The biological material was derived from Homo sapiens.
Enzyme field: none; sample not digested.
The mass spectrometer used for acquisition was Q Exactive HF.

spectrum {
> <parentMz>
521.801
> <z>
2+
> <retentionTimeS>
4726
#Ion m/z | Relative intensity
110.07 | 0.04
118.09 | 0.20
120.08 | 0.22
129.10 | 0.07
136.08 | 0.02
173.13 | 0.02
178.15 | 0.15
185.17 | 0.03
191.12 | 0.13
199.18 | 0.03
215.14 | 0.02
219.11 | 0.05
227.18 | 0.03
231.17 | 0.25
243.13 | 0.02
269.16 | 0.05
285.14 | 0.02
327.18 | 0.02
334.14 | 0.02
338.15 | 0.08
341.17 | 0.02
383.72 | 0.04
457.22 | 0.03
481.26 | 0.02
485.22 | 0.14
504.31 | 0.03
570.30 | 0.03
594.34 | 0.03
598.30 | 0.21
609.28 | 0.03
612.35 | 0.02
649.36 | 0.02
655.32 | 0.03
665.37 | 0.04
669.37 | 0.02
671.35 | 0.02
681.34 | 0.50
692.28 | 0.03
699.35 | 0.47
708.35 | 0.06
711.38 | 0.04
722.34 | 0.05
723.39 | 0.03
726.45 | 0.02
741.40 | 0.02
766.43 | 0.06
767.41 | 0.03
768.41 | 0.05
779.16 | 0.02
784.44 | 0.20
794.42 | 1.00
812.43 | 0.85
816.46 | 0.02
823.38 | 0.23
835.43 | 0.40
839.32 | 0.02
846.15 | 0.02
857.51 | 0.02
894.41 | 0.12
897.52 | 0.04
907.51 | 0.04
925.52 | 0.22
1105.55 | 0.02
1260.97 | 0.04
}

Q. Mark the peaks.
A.
ion	m/z
H immonium	110.07
y1	118.09
F immonium	120.08
int(LL-CO)	199.18
int(LT)	215.14
int(LL)	227.18
y2	231.17
int(HF)	285.14
b3	338.15
b6-H2O²⁺	341.17
a4	457.22
b4	485.22
a5	570.30
b5	598.30
a6	671.35
b6-H2O	681.34
b6	699.35
a7	784.44
b7-H2O	794.42
b7	812.43
a8	897.52
b8-H2O	907.51
b8	925.52

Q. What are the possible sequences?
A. AEHFLTLLV - 99%

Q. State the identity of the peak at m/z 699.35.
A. m/z 699.35 corresponds to b6, i.e. the first 6 residues (AEHFLT), charge 1+.

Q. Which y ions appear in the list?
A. y1 and y2.